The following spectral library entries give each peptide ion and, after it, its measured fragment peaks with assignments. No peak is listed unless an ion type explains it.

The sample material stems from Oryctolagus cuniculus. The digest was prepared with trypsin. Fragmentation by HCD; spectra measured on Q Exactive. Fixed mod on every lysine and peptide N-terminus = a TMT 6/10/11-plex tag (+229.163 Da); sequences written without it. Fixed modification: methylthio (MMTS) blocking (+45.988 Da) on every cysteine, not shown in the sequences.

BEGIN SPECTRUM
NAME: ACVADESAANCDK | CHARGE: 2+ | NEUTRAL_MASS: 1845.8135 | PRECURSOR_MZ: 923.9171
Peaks
230.1701 : 100 [cleaved tag]
249.0723 : 2 [int. CV]
273.2121 : 21 [a1]
301.2071 : 34 [b1]
376.2755 : 51 [y1]
422.2091 : 8 [a2]
450.2040 : 32 [b2]
491.3024 : 8 [y2]
521.2775 : 16 [a3]
549.2724 : 22 [b3]
620.3097 : 9 [b4]
640.2989 : 8 [y3]
735.3359 : 31 [b5]
737.3194 : 3 [y4-NH3]
754.3416 : 9 [y4]
825.3807 : 11 [y5]
836.3866 : 4 [a6]
864.3796 : 14 [b6]
896.4161 : 7 [y6]
915.4026 : 3 [parent-NH3^2]
951.4112 : 10 [b7]
983.4478 : 8 [y7]
1004.4408 : 4 [b8-H2O]
1022.4459 : 7 [b8]
1093.4834 : 6 [b9]
1112.4922 : 7 [y8]
1207.5261 : 5 [b10]
1227.5187 : 5 [y9]
1298.5577 : 6 [y10]
1471.5479 : 4 [b12]
1546.6165 : 3 [y12]
END SPECTRUM
Match probability: 0.99

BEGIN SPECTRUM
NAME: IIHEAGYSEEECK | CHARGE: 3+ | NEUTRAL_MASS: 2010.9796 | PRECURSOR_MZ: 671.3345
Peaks
102.0553 : 34 [imm E]
110.0715 : 100 [imm H]
136.0755 : 49 [imm Y]
189.0865 : 7 [int. SE-CO]
193.0970 : 6 [int. GY-CO]
217.0813 : 14 [int. SE]
221.0914 : 6 [int. GY]
230.1698 : 44 [cleaved tag]
259.0924 : 6 [int. EE]
297.2018 : 79 [b3^2]
315.2592 : 9 [a1]
343.2545 : 40 [b1]
361.7227 : 53 [b4^2]
376.2754 : 35 [y1]
397.2420 : 23 [b5^2]
425.7519 : 47 [b6^2]
428.3426 : 11 [a2]
456.3373 : 74 [b2]
525.2723 : 34 [y2]
541.7936 : 12 [b8-H2O^2]
565.3995 : 8 [a3]
593.3971 : 37 [b3]
654.3151 : 13 [y3]
722.4379 : 10 [b4]
783.3530 : 17 [y4]
999.4330 : 12 [y6]
END SPECTRUM
Match probability: 0.99